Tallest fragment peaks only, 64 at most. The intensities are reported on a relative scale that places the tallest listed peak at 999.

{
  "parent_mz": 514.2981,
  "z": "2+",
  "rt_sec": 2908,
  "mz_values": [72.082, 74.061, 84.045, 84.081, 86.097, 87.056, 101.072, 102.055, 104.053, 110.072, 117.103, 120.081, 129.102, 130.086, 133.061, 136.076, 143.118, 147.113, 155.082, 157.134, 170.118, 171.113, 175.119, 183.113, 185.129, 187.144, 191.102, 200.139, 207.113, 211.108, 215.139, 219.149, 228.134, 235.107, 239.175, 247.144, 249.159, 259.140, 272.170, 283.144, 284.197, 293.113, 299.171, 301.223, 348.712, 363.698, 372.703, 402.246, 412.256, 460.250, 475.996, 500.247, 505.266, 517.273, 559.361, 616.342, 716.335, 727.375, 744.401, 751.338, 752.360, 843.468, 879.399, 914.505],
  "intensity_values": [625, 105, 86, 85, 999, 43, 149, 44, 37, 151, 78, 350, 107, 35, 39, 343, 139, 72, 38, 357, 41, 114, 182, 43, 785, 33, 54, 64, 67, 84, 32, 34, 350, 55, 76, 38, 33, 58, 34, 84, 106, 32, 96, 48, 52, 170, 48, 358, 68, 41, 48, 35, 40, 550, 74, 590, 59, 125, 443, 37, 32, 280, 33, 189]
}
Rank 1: IAVQVDGGLR, probability 99%
Theoretical neutral mass: 1026.5822 Da | Error: -0.5 ppm | Intensity explained: 72% | Bond coverage: 7 of 9 | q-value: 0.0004 | Residues whose order the peaks leave open: G7-L9
Ions assigned: 72.082 = immonium V; 84.045 = immonium Q-NH3; 86.097 = immonium L/I; 101.072 = immonium Q; 143.118 = int AV-CO; 157.134 = a2; 171.113 = int AV; 175.119 = y1; 185.129 = b2; 200.139 = int VQ-CO; 228.134 = int VQ; 259.140 = y5++; 284.197 = b3; 299.171 = int AVQ; 363.698 = y7-H2O++; 372.703 = y7++; 402.246 = y4; 412.256 = b4; 500.247 = y5-NH3; 517.273 = y5; 616.342 = y6; 727.375 = y7-NH3; 744.401 = y7; 843.468 = y8; 914.505 = y9

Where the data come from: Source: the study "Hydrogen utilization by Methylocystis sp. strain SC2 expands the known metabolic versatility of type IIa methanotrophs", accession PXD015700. The sample is from Methylocystis hydrogenophila. Cleaved with trypsin. These spectra were measured on Q Exactive.